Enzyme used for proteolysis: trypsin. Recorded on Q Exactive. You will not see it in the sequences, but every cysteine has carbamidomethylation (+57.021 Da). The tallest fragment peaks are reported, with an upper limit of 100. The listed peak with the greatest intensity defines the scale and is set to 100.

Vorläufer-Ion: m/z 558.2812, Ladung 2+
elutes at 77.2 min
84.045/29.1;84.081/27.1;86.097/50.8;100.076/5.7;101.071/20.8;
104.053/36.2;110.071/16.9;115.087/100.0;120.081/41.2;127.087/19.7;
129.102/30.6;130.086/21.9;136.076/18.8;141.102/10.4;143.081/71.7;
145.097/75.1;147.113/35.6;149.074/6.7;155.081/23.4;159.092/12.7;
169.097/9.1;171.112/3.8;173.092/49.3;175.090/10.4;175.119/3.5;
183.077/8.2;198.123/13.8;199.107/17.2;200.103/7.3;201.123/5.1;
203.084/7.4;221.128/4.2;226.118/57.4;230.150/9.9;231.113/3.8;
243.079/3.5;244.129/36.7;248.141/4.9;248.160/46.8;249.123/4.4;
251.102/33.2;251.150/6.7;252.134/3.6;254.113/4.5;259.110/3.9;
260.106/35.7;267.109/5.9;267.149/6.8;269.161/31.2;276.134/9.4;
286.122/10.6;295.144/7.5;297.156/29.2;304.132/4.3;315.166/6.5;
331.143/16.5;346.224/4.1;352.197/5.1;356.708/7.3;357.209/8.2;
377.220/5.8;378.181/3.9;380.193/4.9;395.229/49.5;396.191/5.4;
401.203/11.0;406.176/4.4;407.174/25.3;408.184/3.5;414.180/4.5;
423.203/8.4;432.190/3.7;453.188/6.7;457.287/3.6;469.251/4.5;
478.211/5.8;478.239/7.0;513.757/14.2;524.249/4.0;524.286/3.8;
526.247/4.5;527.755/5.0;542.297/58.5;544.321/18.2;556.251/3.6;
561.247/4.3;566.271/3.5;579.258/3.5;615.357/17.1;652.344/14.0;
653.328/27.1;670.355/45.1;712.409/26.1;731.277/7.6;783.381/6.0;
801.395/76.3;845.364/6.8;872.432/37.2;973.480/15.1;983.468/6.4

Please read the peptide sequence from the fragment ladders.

The precursor's neutral mass is 1114.548 Da, given m/z 558.2812 and charge 2+.

Here is the y series, read from the C-terminus and starting from water plus a proton (19.018):
y1 147.113: +128.095 = K
y2 248.160: +101.047 = T
y3 395.229: +147.069 = F
y4 542.297: +147.068 = F
y5 670.355: +128.058 = Q
y6 801.395: +131.040 = M
y7 872.432: +71.037 = A
y8 973.480: +101.048 = T
Taking the last y ion from MH+ leaves 142.08 = tentatively A + A

b ladder, read from the N-terminal end, beginning with a proton (1.007):
b2 143.081: +142.074 = tentatively A + A
b3 244.129: +101.048 = T
b4 315.166: +71.037 = A

From these steps alone: [gap 142.074]TAMQFFTK.

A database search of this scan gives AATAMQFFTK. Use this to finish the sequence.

- AA: calculated 142.074, observed 142.074
Whole peptide: calculated 1114.548 Da, measured 1114.548.

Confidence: 99%
What each peak is: {"115.087": "a2", "801.395": "y6", "145.097": "internal AT-CO", "143.081": "b2", "542.297": "y4", "226.118": "b3-H2O", "395.229": "y3", "173.092": "internal AT", "248.160": "y2", "670.355": "y5", "120.081": "F immonium", "872.432": "y7", "244.129": "b3", "104.053": "M immonium", "260.106": "internal MQ", "147.113": "y1", "129.102": "y1-H2O", "297.156": "b4-H2O", "84.045": "Q-NH3 immonium", "84.081": "K-NH3 immonium", "653.328": "y5-NH3", "407.174": "internal MQF", "155.081": "internal AT-H2O", "130.086": "y1-NH3", "101.071": "Q immonium", "331.143": "internal AMQ", "973.480": "y8", "513.757": "y9-H2O 2+", "652.344": "y5-H2O", "401.203": "y6 2+", "286.122": "internal TAM-H2O", "175.090": "internal AM-CO", "230.150": "y2-H2O", "276.134": "internal QF", "423.203": "internal QFF", "295.144": "internal FF", "203.084": "internal AM", "478.239": "y8-H2O 2+", "267.149": "internal FF-CO", "315.166": "b4", "783.381": "y6-H2O", "478.211": "internal AMQF", "377.220": "y3-H2O", "396.191": "internal FFT", "248.141": "internal QF-CO", "249.123": "internal FT", "304.132": "internal TAM", "221.128": "internal FT-CO", "524.249": "internal QFFT", "378.181": "internal FFT-H2O", "231.113": "internal FT-H2O", "524.286": "y4-H2O", "432.190": "internal TAMQ", "556.251": "b6-H2O"}